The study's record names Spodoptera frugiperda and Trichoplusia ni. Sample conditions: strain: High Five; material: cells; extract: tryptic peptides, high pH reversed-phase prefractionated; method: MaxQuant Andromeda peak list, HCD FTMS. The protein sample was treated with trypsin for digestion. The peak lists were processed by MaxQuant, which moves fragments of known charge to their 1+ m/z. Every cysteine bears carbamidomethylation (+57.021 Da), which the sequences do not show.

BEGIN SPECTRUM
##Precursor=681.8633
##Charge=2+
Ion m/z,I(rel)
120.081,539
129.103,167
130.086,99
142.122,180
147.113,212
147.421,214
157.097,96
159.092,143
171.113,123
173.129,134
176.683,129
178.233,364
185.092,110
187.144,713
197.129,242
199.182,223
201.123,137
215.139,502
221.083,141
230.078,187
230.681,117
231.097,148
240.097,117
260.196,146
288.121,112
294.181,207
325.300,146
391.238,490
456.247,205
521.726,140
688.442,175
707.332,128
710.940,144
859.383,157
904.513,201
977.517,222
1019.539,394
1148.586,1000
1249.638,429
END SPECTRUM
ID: ITEDSEALLMIK
Reliability: 99%
Modified residues: none; Formula: C59H103N13O21S; Calculated mass: 1361.7112 Da; Share of listed intensity explained: 54%; Bond coverage: 8 of 11; Species: Trichoplusia ni
Fragment assignments: 147.113 = y1 | 260.196 = y2 | 391.238 = y3 | 688.442 = y6 | 904.513 = y8 | 1019.539 = y9 | 1148.586 = y10 | 1249.638 = y11 | 215.139 = b2 | 129.103 = y1-H2O | 130.086 = y1-NH3 | 197.129 = b2-H2O | 187.144 = a2 | 231.097 = int TE | 288.121 = int SEA